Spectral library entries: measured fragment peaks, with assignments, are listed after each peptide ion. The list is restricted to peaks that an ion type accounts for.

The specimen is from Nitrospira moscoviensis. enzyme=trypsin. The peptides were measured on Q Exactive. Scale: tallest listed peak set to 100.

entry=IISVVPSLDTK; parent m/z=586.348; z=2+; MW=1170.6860
m/z=84.081 rel=12.42 annotation=immonium K-NH3
m/z=86.097 rel=100.00 annotation=immonium L/I
m/z=88.039 rel=1.92 annotation=immonium D
m/z=129.102 rel=19.45 annotation=y1-H2O
m/z=130.086 rel=4.70 annotation=y1-NH3
m/z=147.112 rel=8.13 annotation=y1
m/z=199.180 rel=51.95 annotation=a2
m/z=227.174 rel=17.59 annotation=b2
m/z=248.159 rel=6.67 annotation=y2
m/z=280.163 rel=3.51 annotation=internal-PSL-H2O
m/z=286.173 rel=3.72 annotation=internal-SVV
m/z=296.196 rel=7.52 annotation=b3-H2O
m/z=298.175 rel=1.82 annotation=internal-PSL
m/z=314.206 rel=3.65 annotation=b3
m/z=363.186 rel=5.64 annotation=y3
m/z=395.263 rel=2.26 annotation=b4-H2O
m/z=399.256 rel=2.07 annotation=internal-ISVV
m/z=413.201 rel=12.43 annotation=internal-PSLD
m/z=642.345 rel=3.22 annotation=y6-H2O
m/z=660.353 rel=39.21 annotation=y6
m/z=759.421 rel=7.18 annotation=y7
m/z=945.516 rel=14.18 annotation=y9
Confidence: 0.99